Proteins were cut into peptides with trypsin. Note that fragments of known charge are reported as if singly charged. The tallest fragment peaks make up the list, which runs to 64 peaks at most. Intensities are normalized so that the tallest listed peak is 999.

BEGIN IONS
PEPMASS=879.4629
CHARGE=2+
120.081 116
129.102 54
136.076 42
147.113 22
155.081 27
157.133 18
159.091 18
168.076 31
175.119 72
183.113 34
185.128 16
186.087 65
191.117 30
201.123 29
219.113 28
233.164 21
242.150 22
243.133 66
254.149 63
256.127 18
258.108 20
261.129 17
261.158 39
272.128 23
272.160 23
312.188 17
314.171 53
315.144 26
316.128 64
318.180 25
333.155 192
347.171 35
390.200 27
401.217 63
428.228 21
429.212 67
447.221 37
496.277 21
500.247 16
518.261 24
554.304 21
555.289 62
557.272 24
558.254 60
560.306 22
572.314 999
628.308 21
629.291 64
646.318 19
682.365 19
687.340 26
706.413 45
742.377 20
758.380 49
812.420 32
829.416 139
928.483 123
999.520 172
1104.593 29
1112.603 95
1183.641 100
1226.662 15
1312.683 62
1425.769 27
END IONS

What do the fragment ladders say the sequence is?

Precursor m/z 879.4629 at 2+ works out to 1756.911 Da neutral mass.

y series read C-terminus first; origin at water plus a proton (19.018):
y1 175.119: +156.101 = R
y(n) 572.314: +397.195 = a gap (residues unknown)
y(n) 687.340: +115.026 = D
y(n) 758.380: +71.040 = A
y(n) 829.416: +71.036 = A
y(n) 928.483: +99.067 = V
y(n) 999.520: +71.037 = A
y(n) 1112.603: +113.083 = L/I
y(n) 1183.641: +71.038 = A
y(n) 1312.683: +129.042 = E
y(n) 1425.769: +113.086 = L/I
Beyond the last y ion, up to the whole peptide (MH+): 332.15 = a gap (residues unknown)

In the b series, reading runs from the N-terminus and begins at a proton (1.007):
b2 186.087: +185.080 = perhaps A + N, or G + Q (order unknown)
b3 333.155: +147.068 = F
b(n) 646.318: +313.163 = a gap (residues unknown)

Partial sequence: {185.080}FLEALAVAAD{397.195}R. L stands for leucine or isoleucine, which have the same mass.

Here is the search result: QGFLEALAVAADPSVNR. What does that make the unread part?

Gap 185.080 -> QG (185.080)
Gap 397.195 -> PSVN (397.196)
Its calculated mass is 1756.911 Da, and the precursor gives 1756.911.

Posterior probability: 99%
Annotation:
immonium F	120.08
internal AL-CO	157.13
b2-H2O	168.08
y1	175.12
internal AL	185.13
b2	186.09
internal FL-CO	233.16
internal AVA	242.15
internal LE	243.13
internal AAD	258.11
internal FL	261.16
internal LEA	314.17
b3-H2O	315.14
b3-NH3	316.13
internal GFL	318.18
b3	333.16
internal FLE	390.20
b4-H2O	428.23
b4-NH3	429.21
internal GFLE	447.22
y5-H2O	554.30
y5-NH3	555.29
b5-H2O	557.27
b5-NH3	558.25
y5	572.31
b6-H2O	628.31
b6-NH3	629.29
b6	646.32
y6	687.34
b7-NH3	742.38
y7	758.38
y8	829.42
y9	928.48
y10	999.52
y11	1112.60
y12	1183.64
y13	1312.68
y14	1425.77